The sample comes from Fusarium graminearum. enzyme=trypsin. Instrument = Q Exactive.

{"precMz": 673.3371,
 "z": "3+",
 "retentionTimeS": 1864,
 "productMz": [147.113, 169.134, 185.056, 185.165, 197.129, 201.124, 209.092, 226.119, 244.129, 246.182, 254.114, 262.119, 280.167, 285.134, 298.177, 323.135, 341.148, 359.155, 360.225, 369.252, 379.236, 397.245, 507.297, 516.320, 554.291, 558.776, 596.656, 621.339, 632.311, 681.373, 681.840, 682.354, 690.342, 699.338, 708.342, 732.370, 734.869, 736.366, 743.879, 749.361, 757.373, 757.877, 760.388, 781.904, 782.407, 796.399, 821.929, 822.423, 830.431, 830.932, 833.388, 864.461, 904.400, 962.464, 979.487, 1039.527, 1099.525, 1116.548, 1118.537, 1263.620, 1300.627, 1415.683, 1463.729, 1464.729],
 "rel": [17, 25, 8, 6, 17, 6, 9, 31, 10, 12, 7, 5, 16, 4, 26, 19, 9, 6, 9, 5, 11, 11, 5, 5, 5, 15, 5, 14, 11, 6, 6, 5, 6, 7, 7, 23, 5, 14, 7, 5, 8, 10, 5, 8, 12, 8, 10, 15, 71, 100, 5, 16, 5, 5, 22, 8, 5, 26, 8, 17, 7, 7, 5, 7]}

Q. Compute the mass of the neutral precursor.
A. Neutral mass: 2016.989 Da; formula: (m/z − 1.00728) × 3.

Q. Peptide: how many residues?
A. Length: 17 residues.

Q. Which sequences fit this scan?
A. DDKPVTVFHDKDNFNVK
Assignment confidence: 99%

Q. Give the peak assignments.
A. 147.113 y1, 169.134 PV-CO internal, 197.129 PV internal, 201.124 VT internal, 244.129 DK internal, 246.182 y2, 262.119 NF internal, 280.167 PVT-H2O internal, 285.134 FH internal, 298.177 PVT internal, 341.148 b3-H2O, 359.155 b3, 360.225 y3, 397.245 PVTV internal, 507.297 y4, 558.776 y9(2+), 596.656 y15(3+), 621.339 y5, 632.311 y10(2+), 681.373 PVTVFH internal, 681.840 y11(2+), 690.342 b12-H2O(2+), 699.338 b12(2+), 732.370 y12(2+), 736.366 y6, 781.904 y13(2+), 782.407 y13(2+) iso1, 830.431 y14(2+), 830.932 y14(2+) iso1, 864.461 y7, 962.464 y8-NH3, 979.487 y8, 1039.527 b9, 1099.525 y9-NH3, 1116.548 y9, 1263.620 y10, 1463.729 y12, 1464.729 y12 iso1